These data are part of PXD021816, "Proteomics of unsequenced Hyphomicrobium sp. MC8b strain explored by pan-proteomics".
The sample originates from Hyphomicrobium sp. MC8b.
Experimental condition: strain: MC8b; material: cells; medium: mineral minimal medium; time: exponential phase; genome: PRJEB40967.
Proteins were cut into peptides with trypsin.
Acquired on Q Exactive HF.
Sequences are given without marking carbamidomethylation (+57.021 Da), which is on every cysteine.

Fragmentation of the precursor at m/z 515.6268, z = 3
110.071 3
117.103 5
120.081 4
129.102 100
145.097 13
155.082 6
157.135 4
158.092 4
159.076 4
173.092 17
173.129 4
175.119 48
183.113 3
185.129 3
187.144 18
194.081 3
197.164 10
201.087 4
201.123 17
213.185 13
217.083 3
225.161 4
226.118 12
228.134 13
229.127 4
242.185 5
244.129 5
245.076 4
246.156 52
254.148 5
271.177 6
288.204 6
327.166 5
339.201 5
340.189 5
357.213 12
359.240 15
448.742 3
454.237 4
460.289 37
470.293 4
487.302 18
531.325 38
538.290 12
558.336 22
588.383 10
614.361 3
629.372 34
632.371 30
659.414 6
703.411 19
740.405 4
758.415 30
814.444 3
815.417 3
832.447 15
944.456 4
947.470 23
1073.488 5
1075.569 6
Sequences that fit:
1. KLDIKDEATATAIR | very high, 99%
Molecular formula: C66H117N19O23; Backbone bonds with an ion: 12 of 13; Protein: DNA topoisomerase 1 (topA, A0A1I7N176); Residues: 222-235
Ion assignments:
m/z 158.092: y1-NH3
m/z 175.119: y1
m/z 225.161: b2-NH3
m/z 226.118: int(ATA-H2O)
m/z 242.185: b2
m/z 244.129: int(ATA)
m/z 271.177: y2-NH3
m/z 288.204: y2
m/z 339.201: b3-H2O
m/z 340.189: b3-NH3
m/z 357.213: b3
m/z 359.240: y3
m/z 448.742: b8-NH3++
m/z 460.289: y4
m/z 470.293: b4
m/z 531.325: y5
m/z 538.290: y10++
m/z 614.361: y6-H2O
m/z 632.371: y6
m/z 703.411: y7
m/z 814.444: y8-H2O
m/z 815.417: y8-NH3
m/z 832.447: y8
m/z 947.470: y9
m/z 1075.569: y10